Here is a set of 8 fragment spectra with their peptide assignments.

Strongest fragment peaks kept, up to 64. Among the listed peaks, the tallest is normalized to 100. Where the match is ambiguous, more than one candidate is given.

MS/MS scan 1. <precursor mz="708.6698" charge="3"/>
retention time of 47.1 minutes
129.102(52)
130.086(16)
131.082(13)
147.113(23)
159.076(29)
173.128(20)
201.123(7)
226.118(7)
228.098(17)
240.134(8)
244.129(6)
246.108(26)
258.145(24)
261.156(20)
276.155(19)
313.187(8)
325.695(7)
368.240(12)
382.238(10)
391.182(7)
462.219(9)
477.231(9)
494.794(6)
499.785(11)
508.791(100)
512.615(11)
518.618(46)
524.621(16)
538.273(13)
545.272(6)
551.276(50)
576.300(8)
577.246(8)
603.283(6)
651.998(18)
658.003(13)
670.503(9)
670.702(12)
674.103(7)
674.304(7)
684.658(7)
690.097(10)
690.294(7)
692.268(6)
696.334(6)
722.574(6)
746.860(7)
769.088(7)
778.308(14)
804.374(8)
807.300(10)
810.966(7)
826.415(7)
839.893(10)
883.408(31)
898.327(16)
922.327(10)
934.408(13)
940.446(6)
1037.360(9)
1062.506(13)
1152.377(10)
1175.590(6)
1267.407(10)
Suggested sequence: TGSISADTSEIKDQDVTDNK, probability 0.99
Modifications: none | Precursor mass error: +0.5 ppm | Protein match: Rapamycin-insensitive companion of mTOR (LOC113494981, A0A7E5VM20)
Annotated peaks: 129.102 [y1-H2O]; 130.086 [y1-NH3]; 131.082 [y2 2+]; 147.113 [y1]; 159.076 [b2]; 228.098 [b3-H2O]; 240.134 [int. GSI-H2O]; 244.129 [y2-NH3]; 246.108 [b3]; 258.145 [int. GSI]; 261.156 [y2]; 477.231 [y4]; 576.300 [y5]; 674.304 [y6-NH3]; 696.334 [y12 2+]; 746.860 [y13 2+]; 804.374 [y14 2+]; 839.893 [y15 2+]; 883.408 [y16 2+]; 934.408 [y8]; 1062.506 [p 2+]; 1175.590 [y10]

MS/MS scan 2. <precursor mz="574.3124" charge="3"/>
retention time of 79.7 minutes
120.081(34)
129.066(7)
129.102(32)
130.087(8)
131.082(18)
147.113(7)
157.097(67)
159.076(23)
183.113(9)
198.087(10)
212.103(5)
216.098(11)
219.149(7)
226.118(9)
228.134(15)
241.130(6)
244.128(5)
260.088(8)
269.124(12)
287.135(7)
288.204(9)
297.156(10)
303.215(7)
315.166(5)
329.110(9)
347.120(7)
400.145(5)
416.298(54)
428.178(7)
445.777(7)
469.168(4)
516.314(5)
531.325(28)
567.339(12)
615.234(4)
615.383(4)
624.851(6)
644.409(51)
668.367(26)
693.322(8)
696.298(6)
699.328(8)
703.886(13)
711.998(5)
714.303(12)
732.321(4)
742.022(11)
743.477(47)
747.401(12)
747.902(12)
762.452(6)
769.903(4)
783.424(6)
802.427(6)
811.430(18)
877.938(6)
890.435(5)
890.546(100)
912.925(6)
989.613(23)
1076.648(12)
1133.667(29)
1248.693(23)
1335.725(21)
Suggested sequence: VGASASDGSVFVLDLRK, probability 0.99
Modifications: none | Precursor mass error: -0.1 ppm | Protein match: F-box-like/WD repeat-containing protein TBL1XR1 (LOC113492719, A0A7E5VCX7)
Annotated peaks: 120.081 [imm(F)]; 129.066 [int. GA]; 129.102 [a2]; 130.087 [y1-NH3]; 131.082 [int. AS-CO]; 147.113 [y1]; 157.097 [b2]; 159.076 [int. AS]; 198.087 [int. GAS-H2O]; 216.098 [int. GAS]; 226.118 [int. GSV-H2O]; 228.134 [b3]; 244.128 [int. GSV]; 260.088 [int. SDG]; 287.135 [int. GASA]; 297.156 [b4-H2O]; 303.215 [y2]; 315.166 [b4]; 347.120 [int. SDGS]; 416.298 [y3]; 445.777 [y7 2+]; 531.325 [y4]; 567.339 [y10 2+]; 624.851 [y11 2+]; 644.409 [y5]; 668.367 [y12 2+]; 703.886 [y13 2+]; 714.303 [b9-H2O]; 732.321 [b9]; 743.477 [y6]; 747.401 [y14 2+]; 747.902 [y14 2+ iso1]; 802.427 [y16-H2O 2+]; 811.430 [y16 2+]; 890.546 [y7]; 989.613 [y8]; 1076.648 [y9]; 1133.667 [y10]; 1248.693 [y11]; 1335.725 [y12]

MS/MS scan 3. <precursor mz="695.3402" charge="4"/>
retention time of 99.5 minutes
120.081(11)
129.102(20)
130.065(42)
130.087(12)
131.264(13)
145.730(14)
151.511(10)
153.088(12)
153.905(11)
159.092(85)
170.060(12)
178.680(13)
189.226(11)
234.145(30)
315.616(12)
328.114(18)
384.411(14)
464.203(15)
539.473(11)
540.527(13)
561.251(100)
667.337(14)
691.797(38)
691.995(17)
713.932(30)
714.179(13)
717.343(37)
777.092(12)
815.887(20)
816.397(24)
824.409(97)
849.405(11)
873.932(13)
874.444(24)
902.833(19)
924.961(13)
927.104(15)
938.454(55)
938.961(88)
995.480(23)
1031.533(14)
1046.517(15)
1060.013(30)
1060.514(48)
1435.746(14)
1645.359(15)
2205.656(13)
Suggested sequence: WQLDFRTRPANFDVEWGVPDDSK, probability 0.90
Modifications: none | Precursor mass error: +4.3 ppm | Protein match: Chromodomain-helicase-DNA-binding protein 1 (LOC113496403, A0A7E5VSS0)
Annotated peaks: 120.081 [imm(F)]; 129.102 [y1-H2O]; 130.087 [y1-NH3]; 159.092 [imm(W)]; 234.145 [y2]; 328.114 [int. PDD]; 464.203 [y4]; 561.251 [y5]; 717.343 [y7]; 815.887 [b13-NH3 2+]; 816.397 [b13-NH3 2+ iso1]; 824.409 [b13 2+]; 873.932 [b14 2+]; 938.454 [b15 2+]; 938.961 [b15 2+ iso1]; 1060.013 [b17 2+]; 1060.514 [b17 2+ iso1]

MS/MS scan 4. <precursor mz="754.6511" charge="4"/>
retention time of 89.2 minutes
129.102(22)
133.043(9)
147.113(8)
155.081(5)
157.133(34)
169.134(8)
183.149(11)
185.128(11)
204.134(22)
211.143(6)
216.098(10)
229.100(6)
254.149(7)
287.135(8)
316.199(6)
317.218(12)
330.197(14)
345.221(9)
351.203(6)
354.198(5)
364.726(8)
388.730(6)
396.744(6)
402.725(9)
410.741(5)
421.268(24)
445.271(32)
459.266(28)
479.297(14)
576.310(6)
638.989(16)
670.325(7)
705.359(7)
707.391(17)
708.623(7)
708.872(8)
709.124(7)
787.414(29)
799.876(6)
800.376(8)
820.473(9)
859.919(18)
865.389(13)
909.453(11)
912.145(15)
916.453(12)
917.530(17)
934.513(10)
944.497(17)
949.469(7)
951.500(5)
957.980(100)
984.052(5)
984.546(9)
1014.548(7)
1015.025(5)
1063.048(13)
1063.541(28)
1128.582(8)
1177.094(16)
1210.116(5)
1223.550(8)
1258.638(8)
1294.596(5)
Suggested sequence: ALPPGVKPMPLPVNARLGGGEVC[Carbamidomethyl]EMQIGK, probability 0.99
Modifications: carbamidomethylation on C23 | Precursor mass error: -3.8 ppm | Protein match: RE1-silencing transcription factor-like isoform X4 (LOC113493546, A0A7E5VGK3)
Annotated peaks: 129.102 [y1-H2O]; 133.043 [imm(C(cam))]; 147.113 [y1]; 155.081 [int. PG]; 157.133 [a2]; 183.149 [int. LP-CO]; 185.128 [b2]; 204.134 [y2]; 211.143 [int. LP]; 229.100 [int. PM]; 254.149 [int. PGV]; 317.218 [y3]; 351.203 [int. PPGV]; 479.297 [int. PPGVK]; 638.989 [y18 3+]; 705.359 [y6]; 708.623 [y27 4+]; 708.872 [y27 4+ iso1]; 709.124 [y27 4+ iso2]; 859.919 [y16 2+]; 865.389 [y7]; 909.453 [y17 2+]; 912.145 [y26 3+]; 944.497 [y27 3+]; 949.469 [y18-NH3 2+]; 957.980 [y18 2+]; 1063.048 [y20 2+]; 1063.541 [y20 2+ iso1]; 1177.094 [y22 2+]

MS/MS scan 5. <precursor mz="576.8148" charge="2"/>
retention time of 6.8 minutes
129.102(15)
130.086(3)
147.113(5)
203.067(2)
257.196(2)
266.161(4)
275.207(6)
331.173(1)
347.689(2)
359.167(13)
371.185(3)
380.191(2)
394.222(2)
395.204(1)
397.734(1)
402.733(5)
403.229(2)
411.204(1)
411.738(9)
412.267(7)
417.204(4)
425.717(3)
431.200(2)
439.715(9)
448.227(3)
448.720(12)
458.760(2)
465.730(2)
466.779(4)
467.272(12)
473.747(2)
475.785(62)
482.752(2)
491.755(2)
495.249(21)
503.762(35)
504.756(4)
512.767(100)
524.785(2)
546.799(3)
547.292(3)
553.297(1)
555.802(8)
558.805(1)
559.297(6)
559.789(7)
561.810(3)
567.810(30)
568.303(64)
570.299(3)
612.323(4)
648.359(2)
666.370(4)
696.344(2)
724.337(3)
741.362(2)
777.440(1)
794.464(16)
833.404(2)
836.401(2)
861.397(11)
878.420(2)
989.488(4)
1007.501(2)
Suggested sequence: SDRPREHKK, probability 0.99
Modifications: none | Precursor mass error: -0.8 ppm | Protein match: Uncharacterized protein LOC113496134 (LOC113496134, A0A7E5VRY9)
Annotated peaks: 129.102 [y1-H2O]; 130.086 [y1-NH3]; 147.113 [y1]; 203.067 [b2]; 257.196 [y2-H2O]; 266.161 [int. HK]; 275.207 [y2]; 331.173 [a3]; 359.167 [b3]; 371.185 [b6 2+]; 395.204 [int. EHK]; 397.734 [y6 2+]; 412.267 [y3]; 431.200 [b7-NH3 2+]; 439.715 [b7 2+]; 466.779 [y7-H2O 2+]; 467.272 [y7-NH3 2+]; 475.785 [y7 2+]; 495.249 [b8-NH3 2+]; 503.762 [b8 2+]; 524.785 [y8-NH3 2+]; 567.810 [p-H2O 2+]; 568.303 [p-NH3 2+]; 612.323 [b5]; 648.359 [int. PREHK]; 724.337 [b6-NH3]; 741.362 [b6]; 777.440 [y6-NH3]; 794.464 [y6]; 861.397 [b7-NH3]; 878.420 [b7]; 989.488 [b8-NH3]

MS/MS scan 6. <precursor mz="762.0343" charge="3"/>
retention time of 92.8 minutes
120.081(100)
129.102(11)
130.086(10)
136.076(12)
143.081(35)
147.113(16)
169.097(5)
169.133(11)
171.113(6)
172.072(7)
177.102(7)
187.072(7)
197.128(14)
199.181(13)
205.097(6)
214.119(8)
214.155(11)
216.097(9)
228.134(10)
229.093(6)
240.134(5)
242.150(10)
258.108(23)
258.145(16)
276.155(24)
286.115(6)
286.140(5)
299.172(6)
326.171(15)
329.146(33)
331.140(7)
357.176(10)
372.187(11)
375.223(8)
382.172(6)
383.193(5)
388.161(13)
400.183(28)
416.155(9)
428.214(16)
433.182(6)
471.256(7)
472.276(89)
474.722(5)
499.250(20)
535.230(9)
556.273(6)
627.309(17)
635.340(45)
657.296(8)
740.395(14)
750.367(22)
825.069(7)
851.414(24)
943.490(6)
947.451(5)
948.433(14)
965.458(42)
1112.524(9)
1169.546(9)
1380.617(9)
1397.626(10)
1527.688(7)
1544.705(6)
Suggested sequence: AAADAVQIFGGNGFNTDYPVEK, probability 0.99
Modifications: none | Precursor mass error: +0.1 ppm | Protein match: Medium-chain specific acyl-CoA dehydrogenase, mitochondrial (LOC113507884, A0A7E5X1R8)
Annotated peaks: 120.081 [imm(F)]; 129.102 [y1-H2O]; 130.086 [y1-NH3]; 136.076 [imm(Y)]; 143.081 [b2]; 147.113 [y1]; 169.133 [int. PV-CO]; 171.113 [int. AV]; 172.072 [int. GN]; 177.102 [int. FG-CO]; 187.072 [int. AD]; 197.128 [int. PV]; 205.097 [int. FG]; 214.119 [b3]; 214.155 [int. QI-CO]; 216.097 [int. NT]; 228.134 [int. VQ]; 229.093 [int. GGN]; 242.150 [int. QI]; 258.108 [int. AAD]; 258.145 [y2-H2O]; 276.155 [y2]; 286.115 [int. GGNG]; 286.140 [int. DAV]; 299.172 [int. AVQ]; 326.171 [int. PVE]; 329.146 [b4]; 357.176 [int. ADAV]; 372.187 [a5]; 375.223 [y3]; 382.172 [b5-H2O]; 400.183 [b5]; 433.182 [int. NGFN]; 471.256 [a6]; 472.276 [y4]; 474.722 [y8-NH3 2+]; 499.250 [b6]; 627.309 [b7]; 635.340 [y5]; 740.395 [b8]; 750.367 [y6]; 851.414 [y7]; 947.451 [y8-H2O]; 948.433 [y8-NH3]; 965.458 [y8]; 1112.524 [y9]; 1169.546 [y10]; 1380.617 [y13-NH3]; 1397.626 [y13]; 1527.688 [y14-NH3]; 1544.705 [y14]

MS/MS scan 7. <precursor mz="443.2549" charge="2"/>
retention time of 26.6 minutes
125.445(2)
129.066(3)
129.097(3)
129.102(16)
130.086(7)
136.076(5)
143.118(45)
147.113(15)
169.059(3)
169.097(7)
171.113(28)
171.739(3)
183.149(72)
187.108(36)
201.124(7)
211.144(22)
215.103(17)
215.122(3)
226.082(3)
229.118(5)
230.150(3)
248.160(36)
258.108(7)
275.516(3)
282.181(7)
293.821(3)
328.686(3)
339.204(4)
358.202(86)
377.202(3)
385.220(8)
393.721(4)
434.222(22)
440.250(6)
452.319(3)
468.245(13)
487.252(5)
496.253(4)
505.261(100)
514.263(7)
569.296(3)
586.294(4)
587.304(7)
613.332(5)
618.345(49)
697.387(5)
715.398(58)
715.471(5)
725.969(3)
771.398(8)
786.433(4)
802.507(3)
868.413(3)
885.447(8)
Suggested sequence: VAPIAGETK, probability 0.99
Modifications: none | Precursor mass error: -1.7 ppm | Protein match: Nucleolar GTP-binding protein 2 (LOC113501444, A0A7E5WCK4)
Annotated peaks: 129.066 [int. AG]; 129.102 [y1-H2O]; 130.086 [y1-NH3]; 143.118 [a2]; 147.113 [y1]; 169.097 [int. AP]; 171.113 [b2]; 183.149 [int. PI-CO]; 211.144 [int. PI]; 230.150 [y2-H2O]; 248.160 [y2]; 258.108 [int. AGE]; 282.181 [int. API]; 339.204 [int. PIAG]; 358.202 [y7 2+]; 377.202 [y3]; 393.721 [y8 2+]; 434.222 [y4]; 468.245 [int. PIAGE]; 487.252 [y5-H2O]; 505.261 [y5]; 569.296 [int. PIAGET]; 618.345 [y6]; 697.387 [y7-H2O]; 715.398 [y7]; 786.433 [y8]

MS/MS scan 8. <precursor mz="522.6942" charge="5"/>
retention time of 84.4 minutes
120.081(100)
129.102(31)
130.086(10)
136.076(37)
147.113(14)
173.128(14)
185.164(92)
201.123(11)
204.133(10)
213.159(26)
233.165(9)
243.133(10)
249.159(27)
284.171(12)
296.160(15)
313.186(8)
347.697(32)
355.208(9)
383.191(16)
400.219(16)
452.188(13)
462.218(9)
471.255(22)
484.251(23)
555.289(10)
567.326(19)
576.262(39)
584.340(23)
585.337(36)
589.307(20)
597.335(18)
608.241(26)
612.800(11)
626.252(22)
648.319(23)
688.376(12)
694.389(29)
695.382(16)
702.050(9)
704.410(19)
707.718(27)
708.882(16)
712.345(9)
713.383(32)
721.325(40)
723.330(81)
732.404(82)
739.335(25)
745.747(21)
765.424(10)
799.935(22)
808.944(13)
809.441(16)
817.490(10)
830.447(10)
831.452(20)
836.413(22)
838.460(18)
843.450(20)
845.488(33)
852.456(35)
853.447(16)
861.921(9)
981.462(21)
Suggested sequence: LVYILNRDAEARLTISSPLEAHK, probability 0.90
Modifications: none | Precursor mass error: +0.4 ppm | Protein match: Splicing factor 3B subunit 3 (LOC113496785, A0A7E5VUV2)
Annotated peaks: 129.102 [y1-H2O]; 130.086 [y1-NH3]; 136.076 [imm(Y)]; 147.113 [y1]; 185.164 [a2]; 213.159 [b2]; 284.171 [y2]; 347.697 [y6 2+]; 355.208 [y3]; 484.251 [y4]; 597.335 [y5]; 694.389 [y6]; 707.718 [y19 3+]

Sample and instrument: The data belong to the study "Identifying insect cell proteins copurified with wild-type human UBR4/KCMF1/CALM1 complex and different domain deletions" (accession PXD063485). Source organism: Trichoplusia ni. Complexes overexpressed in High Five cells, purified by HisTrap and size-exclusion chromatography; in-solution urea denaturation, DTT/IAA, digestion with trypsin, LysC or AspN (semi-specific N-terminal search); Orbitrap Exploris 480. Proteolysis: trypsin. Mass spectrometer: Orbitrap Exploris 480. Fragmentation method: HCD.